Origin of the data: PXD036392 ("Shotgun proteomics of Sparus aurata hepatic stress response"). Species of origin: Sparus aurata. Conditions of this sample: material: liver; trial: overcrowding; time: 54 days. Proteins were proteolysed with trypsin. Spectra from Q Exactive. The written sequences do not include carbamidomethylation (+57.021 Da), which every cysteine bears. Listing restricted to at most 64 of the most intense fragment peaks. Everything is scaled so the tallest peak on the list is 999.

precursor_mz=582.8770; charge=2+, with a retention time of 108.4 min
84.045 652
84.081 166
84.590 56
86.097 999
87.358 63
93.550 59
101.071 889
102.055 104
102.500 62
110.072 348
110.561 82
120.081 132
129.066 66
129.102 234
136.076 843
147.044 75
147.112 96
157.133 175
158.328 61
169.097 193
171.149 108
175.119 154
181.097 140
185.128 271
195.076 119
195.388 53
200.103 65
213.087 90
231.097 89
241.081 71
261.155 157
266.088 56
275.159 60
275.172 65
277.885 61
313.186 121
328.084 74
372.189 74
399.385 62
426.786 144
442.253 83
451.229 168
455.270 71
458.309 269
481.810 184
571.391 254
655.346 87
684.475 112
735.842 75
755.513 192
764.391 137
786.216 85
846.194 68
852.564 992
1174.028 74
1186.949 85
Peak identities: y1 +R = 175.119 | y4 +GLI = 458.309 | y5 +I = 571.391 | y6 +L = 684.475 | y7 +A = 755.513 | y8 +P = 852.564 | y8²⁺ = 426.786 | b2 +IA = 185.128 | b3 +Q = 313.186 | a2 = 157.133 | Imm-Q-NH3 = 84.045 | Imm-L/I = 86.097 | Imm-Q = 101.071
Assignment: IAQPALIGLIR
Chance of being right: 99%
Modified residues: none | Elemental formula: C54H97N15O13 | Theoretical neutral mass: 1163.7390 Da | Cleavages seen: 7 of 10 | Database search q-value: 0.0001 | Species: Sparus aurata | Measured neutral mass: 1163.739 Da | Order not shown by the fragments: I1-A2, G8-I10